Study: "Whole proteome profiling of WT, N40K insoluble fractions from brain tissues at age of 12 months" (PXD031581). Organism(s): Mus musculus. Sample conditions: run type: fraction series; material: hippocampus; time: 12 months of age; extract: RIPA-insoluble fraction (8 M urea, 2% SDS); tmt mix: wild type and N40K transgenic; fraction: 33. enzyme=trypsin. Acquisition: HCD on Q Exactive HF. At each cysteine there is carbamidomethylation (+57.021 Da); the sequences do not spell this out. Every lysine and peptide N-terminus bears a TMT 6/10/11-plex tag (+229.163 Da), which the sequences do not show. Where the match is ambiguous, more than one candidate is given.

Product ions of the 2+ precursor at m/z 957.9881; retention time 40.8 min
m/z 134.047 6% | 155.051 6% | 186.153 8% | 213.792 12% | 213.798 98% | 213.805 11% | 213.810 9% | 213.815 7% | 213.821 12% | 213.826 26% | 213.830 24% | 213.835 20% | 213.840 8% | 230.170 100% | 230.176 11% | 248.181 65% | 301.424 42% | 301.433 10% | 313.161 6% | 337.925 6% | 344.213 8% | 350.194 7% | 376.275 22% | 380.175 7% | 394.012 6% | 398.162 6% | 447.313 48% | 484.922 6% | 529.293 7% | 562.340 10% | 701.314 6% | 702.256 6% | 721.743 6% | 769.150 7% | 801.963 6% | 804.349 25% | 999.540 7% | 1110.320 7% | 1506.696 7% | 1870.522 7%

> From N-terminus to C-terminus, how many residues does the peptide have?
Peptide length = 13 residues.

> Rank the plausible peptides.
NGQCDLYSSVDAK - confident, 99%

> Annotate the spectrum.
* 230.170 = tag ion
* 447.313 = y2
* 804.349 = b5
* 376.275 = y1
* 562.340 = y3
* 344.213 = b1
* 529.293 = b3

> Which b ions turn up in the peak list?
b1, b3 and b5.